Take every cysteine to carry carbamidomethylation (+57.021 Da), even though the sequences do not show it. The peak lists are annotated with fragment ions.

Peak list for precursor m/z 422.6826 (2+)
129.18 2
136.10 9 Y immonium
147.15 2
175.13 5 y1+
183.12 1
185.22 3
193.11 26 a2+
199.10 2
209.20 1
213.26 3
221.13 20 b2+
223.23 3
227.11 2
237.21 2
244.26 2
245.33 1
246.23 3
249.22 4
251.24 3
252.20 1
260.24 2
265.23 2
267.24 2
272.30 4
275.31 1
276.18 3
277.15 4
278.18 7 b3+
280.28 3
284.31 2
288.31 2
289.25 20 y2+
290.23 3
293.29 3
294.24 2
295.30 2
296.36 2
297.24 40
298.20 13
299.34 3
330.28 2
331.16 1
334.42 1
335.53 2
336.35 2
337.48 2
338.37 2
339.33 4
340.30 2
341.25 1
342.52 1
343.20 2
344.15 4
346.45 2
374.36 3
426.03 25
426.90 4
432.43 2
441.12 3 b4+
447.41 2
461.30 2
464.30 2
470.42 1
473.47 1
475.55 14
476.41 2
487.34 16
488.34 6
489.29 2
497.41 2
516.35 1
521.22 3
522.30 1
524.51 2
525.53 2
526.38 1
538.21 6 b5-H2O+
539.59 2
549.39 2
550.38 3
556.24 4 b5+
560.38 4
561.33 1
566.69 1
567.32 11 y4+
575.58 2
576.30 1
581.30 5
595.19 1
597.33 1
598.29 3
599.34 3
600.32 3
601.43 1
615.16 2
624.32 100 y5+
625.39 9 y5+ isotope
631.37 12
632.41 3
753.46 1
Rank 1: GYGYDNR
Match probability: 98%
Calculated mass: 843.3511 Da
Precursor mass error: -0.6 ppm
Explained intensity: 42%
Bond coverage: 5 of 6
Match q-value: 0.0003
Protein match: Vitamin B12 transporter BtuB (btuB, Q8X714)
Protein positions: 240-246
Measured neutral mass: 843.351 Da
Residues whose order the peaks leave open: G1-Y2

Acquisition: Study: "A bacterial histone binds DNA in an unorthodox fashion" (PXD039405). Experimental condition: organism: Bdellovibrio bacteriovorus; material: cells; extract: sucrose gradient top fraction (soluble cytosolic proteins); method: LTQ Orbitrap Velos, CID, 120 min stepped gradient. Peptides were generated by digestion with trypsin. Fragment ions were generated by CID. Fragment m/z values are accurate only to about 0.5.